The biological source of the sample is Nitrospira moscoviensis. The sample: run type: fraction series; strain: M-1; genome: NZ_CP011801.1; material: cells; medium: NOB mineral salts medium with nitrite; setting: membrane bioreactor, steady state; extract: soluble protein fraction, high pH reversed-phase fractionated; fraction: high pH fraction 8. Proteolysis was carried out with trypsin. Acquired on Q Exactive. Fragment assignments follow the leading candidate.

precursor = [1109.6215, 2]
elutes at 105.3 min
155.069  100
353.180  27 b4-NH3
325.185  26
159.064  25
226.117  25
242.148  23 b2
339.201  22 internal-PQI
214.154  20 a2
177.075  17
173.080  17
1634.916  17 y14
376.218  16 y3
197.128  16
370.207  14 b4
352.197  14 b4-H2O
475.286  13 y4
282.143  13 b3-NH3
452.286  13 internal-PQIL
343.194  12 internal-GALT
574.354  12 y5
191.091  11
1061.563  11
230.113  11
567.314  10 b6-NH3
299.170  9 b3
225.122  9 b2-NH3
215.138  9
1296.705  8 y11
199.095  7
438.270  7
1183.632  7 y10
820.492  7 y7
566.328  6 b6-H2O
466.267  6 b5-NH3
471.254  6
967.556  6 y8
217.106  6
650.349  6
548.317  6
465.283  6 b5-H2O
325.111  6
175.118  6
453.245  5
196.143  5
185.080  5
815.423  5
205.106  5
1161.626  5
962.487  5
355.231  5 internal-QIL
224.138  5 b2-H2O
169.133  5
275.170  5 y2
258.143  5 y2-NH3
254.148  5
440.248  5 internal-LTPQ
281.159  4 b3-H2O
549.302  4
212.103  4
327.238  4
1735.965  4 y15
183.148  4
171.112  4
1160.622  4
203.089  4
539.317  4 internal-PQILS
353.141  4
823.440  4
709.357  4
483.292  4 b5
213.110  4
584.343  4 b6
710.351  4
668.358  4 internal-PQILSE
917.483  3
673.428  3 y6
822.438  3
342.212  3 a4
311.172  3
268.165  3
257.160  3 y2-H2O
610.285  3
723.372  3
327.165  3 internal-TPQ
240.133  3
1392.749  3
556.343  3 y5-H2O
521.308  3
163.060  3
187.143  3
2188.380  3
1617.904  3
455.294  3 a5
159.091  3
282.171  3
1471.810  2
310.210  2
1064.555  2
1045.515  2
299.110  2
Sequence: QIGALTPQILSEFFVVVTQK
Reliability: almost certain
Lower-ranked matches: none
Mass error: -5.6 ppm
Intensity explained: 43%
Bond coverage: 14 of 19
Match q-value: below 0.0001
From protein: PIN domain-containing protein (NITMOv2_3055, A0A0K2GF36)
Residues: 40-59
Organism: Nitrospira moscoviensis
Precursor neutral mass: 2217.228 Da